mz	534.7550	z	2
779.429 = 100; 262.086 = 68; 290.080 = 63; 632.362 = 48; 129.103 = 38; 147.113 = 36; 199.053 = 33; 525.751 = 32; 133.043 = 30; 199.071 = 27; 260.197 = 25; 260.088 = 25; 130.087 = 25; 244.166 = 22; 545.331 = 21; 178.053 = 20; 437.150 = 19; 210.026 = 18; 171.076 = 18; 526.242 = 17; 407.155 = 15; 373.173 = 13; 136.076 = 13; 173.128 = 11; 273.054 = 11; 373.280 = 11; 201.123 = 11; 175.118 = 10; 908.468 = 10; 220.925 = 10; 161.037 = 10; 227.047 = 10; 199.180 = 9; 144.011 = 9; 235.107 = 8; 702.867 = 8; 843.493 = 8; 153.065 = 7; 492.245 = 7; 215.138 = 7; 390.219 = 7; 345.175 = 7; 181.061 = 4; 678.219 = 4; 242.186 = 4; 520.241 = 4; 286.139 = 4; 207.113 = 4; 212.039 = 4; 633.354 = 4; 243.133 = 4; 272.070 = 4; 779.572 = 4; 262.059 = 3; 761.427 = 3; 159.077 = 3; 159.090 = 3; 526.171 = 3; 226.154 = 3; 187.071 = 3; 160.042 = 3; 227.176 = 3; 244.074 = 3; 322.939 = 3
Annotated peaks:
y1	147.11
y2	260.20
y3	373.28
y5	545.33
y6	632.36
y7	779.43
y7 2+	390.22
y8	908.47
b2	290.08
b3	437.15
y1-H2O	129.10
y1-NH3	130.09
y2-H2O	242.19
b2-H2O	272.07
b6-H2O	678.22
a1	133.04
a2	262.09
prec-H2O 2+	525.75
prec-NH3 2+	526.24
internal IL-CO	199.18
internal FS-CO	207.11
internal IL	227.18
internal FS	235.11
internal SGD	260.09
internal GDI	286.14
internal SGDI	373.17
internal FSGD	407.16
Proposed peptide: C[Carbamidomethyl]EFSGDILK
Probability correct: 99%
Share of listed intensity explained: 66%
Backbone bonds with an ion: 7 of 8
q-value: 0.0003
Measured neutral mass: 1067.495 Da
Residues the ladder does not order: G5-D6

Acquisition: Organism of origin: Dictyostelium discoideum. Sample details: strain: AX3; genotype: wild type; treatment: immunoprecipitation with anti-O-Ser-fucose antibody; extract: anti-FOS immunoprecipitate. enzyme=trypsin. The measurements used Q Exactive Plus as the mass spectrometer and HCD for fragmentation.